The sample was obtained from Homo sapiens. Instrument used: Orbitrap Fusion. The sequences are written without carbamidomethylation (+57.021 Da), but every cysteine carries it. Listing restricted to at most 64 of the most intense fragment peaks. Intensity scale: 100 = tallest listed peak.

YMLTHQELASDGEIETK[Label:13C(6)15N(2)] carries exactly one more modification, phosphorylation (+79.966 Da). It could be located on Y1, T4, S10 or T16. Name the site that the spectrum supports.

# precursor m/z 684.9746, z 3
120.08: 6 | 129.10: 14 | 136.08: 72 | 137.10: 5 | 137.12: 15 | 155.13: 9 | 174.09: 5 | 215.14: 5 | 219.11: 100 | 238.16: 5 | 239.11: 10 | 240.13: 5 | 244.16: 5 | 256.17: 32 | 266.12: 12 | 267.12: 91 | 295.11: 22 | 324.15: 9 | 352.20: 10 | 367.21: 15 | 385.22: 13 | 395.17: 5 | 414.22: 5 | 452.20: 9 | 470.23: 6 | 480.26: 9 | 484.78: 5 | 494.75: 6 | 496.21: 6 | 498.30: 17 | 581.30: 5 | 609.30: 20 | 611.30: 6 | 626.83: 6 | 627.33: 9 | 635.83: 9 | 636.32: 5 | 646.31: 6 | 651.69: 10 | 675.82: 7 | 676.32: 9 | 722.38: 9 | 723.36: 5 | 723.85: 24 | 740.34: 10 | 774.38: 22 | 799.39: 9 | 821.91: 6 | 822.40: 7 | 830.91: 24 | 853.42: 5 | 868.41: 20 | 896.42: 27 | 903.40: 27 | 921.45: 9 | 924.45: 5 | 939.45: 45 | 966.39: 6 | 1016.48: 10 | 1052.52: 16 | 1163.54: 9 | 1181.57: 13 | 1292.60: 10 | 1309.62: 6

The location is S10: YMLTHQELAS[Phospho]DGEIETK[Label:13C(6)15N(2)]. When tested against b7++ at 452.20, b7 at 903.40 and b8 at 1016.48, the placement at S10 holds and the placement at T4 does not. Modification at S10 explains y2 at 256.17, y3 at 385.22 and y4 at 498.30; modification at T16 does not. It is S10, and not Y1, that fits b2 at 295.11, b7 at 903.40 and b8 at 1016.48.

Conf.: 99%
Fragment matches:
- imm(Y), 136.08
- y1-H2O, 137.12
- y1, 155.13
- internal LT, 215.14
- y2-H2O, 238.16
- internal TH, 239.11
- y2, 256.17
- internal HQ, 266.12
- a2, 267.12
- b2, 295.11
- internal LTH, 352.20
- y3-H2O, 367.21
- y3, 385.22
- internal HQE, 395.17
- b7++, 452.20
- y9-H3PO4++, 470.23
- internal LTHQ, 480.26
- internal THQE, 496.21
- y4, 498.30
- b5, 646.31
- y13-H3PO4++, 723.85
- y7, 799.39
- y15-H3PO4++, 830.91
- y8-H3PO4, 868.41
- b7, 903.40
- y9-H3PO4, 939.45
- y8, 966.39
- b8, 1016.48
- y10-H3PO4, 1052.52
- y11-H3PO4, 1181.57
- y12-H3PO4, 1309.62